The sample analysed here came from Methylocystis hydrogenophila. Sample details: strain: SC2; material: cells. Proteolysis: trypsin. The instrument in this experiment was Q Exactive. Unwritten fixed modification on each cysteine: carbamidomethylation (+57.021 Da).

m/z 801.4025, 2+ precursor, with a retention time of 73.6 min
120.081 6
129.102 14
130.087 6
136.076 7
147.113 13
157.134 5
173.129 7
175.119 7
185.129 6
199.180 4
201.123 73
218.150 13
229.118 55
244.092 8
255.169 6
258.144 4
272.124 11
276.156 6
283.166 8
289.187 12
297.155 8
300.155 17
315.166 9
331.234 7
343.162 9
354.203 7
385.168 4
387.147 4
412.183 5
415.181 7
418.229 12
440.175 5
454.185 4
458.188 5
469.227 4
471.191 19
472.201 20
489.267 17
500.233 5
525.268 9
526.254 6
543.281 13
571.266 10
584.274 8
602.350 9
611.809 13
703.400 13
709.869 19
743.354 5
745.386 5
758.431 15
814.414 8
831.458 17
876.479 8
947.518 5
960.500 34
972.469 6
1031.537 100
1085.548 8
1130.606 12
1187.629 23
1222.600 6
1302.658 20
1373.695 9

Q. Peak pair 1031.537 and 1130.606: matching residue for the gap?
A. The residue matching the gap of 99.069 is valine (V), residue mass 99.068.

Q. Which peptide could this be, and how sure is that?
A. DLADGVAEQTLAEAAK
Confidence: very high, 99%

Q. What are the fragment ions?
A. 1031.537 y10; 201.123 a2; 229.118 b2; 960.500 y9; 1187.629 y12; 472.201 b5; 1302.658 y13; 489.267 y5; 300.155 b3; 831.458 y8; 129.102 y1-18; 218.150 y2; 703.400 y7; 147.113 y1; 289.187 y3; 1130.606 y11; 418.229 y4; 272.124 internal DGV; 602.350 y6; 1373.695 y14; 343.162 internal ADGV; 244.092 internal ADG; 415.181 b4; 185.129 internal LA; 130.087 y1-17; 157.134 internal LA-28

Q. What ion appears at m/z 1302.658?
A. mz=1302.658; ion=y13; description=the last 13 residues (DGVAEQTLAEAAK), charge 1+